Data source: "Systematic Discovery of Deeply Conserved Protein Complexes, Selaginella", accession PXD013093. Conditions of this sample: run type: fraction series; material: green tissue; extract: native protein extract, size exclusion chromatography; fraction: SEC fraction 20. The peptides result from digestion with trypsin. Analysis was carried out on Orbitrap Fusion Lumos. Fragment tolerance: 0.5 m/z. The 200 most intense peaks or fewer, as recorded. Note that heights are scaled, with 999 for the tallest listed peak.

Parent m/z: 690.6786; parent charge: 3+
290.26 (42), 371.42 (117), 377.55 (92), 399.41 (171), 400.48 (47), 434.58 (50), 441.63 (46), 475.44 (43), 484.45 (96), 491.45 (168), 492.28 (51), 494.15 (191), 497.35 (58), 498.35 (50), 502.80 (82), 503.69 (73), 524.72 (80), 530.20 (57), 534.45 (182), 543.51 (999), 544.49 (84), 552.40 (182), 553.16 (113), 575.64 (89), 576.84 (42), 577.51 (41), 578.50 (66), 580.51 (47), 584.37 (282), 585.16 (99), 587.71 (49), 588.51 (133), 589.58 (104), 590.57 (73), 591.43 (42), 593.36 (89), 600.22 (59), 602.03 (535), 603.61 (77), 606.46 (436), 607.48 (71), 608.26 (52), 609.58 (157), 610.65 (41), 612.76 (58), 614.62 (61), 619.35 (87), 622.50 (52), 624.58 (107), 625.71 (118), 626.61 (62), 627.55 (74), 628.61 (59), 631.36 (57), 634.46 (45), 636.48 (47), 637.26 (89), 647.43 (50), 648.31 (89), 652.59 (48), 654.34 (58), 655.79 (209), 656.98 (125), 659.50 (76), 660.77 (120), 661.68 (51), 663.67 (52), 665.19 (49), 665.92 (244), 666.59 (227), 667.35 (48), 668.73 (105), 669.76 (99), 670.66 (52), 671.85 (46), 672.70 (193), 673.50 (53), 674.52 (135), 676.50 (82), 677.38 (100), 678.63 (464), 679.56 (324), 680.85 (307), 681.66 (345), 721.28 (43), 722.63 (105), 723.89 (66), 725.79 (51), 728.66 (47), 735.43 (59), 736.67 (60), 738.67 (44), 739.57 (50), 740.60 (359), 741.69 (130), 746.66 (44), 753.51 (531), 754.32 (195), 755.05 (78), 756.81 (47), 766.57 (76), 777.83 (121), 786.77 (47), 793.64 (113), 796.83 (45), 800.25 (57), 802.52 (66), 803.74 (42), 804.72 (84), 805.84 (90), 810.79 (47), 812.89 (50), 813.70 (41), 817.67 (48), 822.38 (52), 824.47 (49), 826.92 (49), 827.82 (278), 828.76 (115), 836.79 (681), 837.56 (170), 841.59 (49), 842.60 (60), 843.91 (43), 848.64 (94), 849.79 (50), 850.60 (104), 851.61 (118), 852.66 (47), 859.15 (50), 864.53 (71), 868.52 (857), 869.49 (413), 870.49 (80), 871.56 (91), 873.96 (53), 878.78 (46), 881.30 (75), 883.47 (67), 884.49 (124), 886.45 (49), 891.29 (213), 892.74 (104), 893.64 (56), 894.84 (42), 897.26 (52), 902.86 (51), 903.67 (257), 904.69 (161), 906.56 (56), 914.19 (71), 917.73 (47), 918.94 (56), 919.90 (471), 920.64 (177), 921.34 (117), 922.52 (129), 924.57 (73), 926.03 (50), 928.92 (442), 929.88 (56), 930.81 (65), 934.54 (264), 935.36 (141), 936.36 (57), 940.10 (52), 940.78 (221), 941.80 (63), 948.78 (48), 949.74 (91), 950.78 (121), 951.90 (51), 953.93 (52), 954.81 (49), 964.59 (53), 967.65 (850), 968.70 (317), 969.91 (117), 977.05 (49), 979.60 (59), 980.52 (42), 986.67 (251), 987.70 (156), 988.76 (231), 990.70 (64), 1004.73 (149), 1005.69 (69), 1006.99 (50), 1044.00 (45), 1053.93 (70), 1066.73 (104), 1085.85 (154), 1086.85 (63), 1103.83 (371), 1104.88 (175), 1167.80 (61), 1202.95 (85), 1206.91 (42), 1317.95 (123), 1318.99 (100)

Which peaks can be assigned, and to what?
b10-H2O 2+ (543.51), y7 (868.52), y8 (967.65), y14 2+ (836.79), b11 2+ (602.03), y6 (753.51), y16 2+ (928.92), y5 (606.46), y7 M+1 (869.49), b10 (1103.83), b7 (740.60), y8 M+1 (968.70), y10 2+ (584.37), b8 (903.67), b9-H2O (986.67), y11 2+ (665.92), b16 2+ (891.29), y6 M+1 (754.32), b10 2+ (552.40), b10 M+1 (1104.88), b4 (399.41), y4 (491.45), b8 M+1 (904.69), b6 (609.58), b9-H2O M+1 (987.70), b9 (1004.73), b7 M+1 (741.69), b12 (1317.95), b7-H2O or y12-H2O 2+ (722.63), y9 (1066.73), b12 M+1 (1318.99), b11 (1202.95), y5 M+1 (607.48), b9 M+1 (1005.69), y10 (1167.80), y4 M+1 (492.28), b4 M+1 (400.48), y2 (290.26), b6 M+1 (610.65)

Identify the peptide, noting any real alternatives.
LTALPLMYTVVDFDNSDR - confident

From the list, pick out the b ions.
b4, b6, b7, b8, b9, b10, b11, b12 and b16.

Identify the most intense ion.
That peak, m/z 543.51, is b10-H2O 2+: the first 10 residues (LTALPLMYTV), charge 2+ after loss of water.

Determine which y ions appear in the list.
y2, y4, y5, y6, y7, y8, y9, y10, y11, y14 and y16.

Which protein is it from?
Amine oxidase domain-containing protein (SELMODRAFT_74261, D8QPG6), residues 161 to 178; number of other genes with the same peptide: 1.